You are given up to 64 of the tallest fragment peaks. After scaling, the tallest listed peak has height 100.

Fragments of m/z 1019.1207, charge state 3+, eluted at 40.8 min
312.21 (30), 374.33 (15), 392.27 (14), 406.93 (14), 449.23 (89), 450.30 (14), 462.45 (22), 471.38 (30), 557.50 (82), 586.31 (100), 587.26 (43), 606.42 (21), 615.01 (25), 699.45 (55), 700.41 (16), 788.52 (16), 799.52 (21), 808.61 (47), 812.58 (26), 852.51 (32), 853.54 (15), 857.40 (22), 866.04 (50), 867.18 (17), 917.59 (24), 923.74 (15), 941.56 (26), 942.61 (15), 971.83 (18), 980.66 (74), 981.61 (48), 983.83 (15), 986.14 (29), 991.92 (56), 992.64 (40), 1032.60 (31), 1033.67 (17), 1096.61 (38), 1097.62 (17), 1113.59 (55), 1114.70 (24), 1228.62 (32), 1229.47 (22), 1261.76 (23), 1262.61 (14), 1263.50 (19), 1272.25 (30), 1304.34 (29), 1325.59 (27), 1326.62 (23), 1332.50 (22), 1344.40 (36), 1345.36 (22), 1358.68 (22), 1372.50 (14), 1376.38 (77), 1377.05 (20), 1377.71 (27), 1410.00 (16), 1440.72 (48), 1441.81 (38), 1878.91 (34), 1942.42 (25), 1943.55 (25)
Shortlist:
1. [+304.2054]-SLTM[+15.9949]VEDNDDEEEDGDELLHHHR	secure
Error: -0.4 ppm | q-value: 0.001 | Stretches of unproven order: L2-T3, M4-V5, E6-D7, G15-D16, H22-R23
Ion assignments: 586.31 (y4), 449.23 (y3), 557.50 (y9(2+)), 980.66 (y16(2+)), 699.45 (y5), 1113.59 (y9), 866.04 (y14(2+)), 1440.72 (b10), 808.61 (y13(2+)), 587.26 (y4 isotope), 1096.61 (b7), 1441.81 (b10 isotope), 1228.62 (y10), 852.51 (b5), 471.38 (y7(2+)), 312.21 (y2), 1304.34 (b20(2+)), 1325.59 (b9), 941.56 (y7), 812.58 (y6), 615.01 (y10(2+)), 1114.70 (y9 isotope), 1326.62 (b9 isotope), 1332.50 (y22(2+)), 1229.47 (y10 isotope), 606.42 (b3), 799.52 (y13-H2O(2+)), 1097.62 (b7 isotope), 700.41 (y5 isotope), 942.61 (y7 isotope), 923.74 (y15(2+)), 853.54 (b5 isotope), 392.27 (b1), 450.30 (y3 isotope), 1372.50 (b21(2+)), 406.93 (y6(2+))

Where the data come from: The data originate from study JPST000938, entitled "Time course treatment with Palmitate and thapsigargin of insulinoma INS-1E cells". Taxonomy: Rattus rattus. Experimental condition: material: INS-1E insulinoma cells; strain: INS-1E. Digestion enzyme: trypsin. Acquired on LTQ Orbitrap Velos with CID. Fragment tolerance: 0.5 m/z.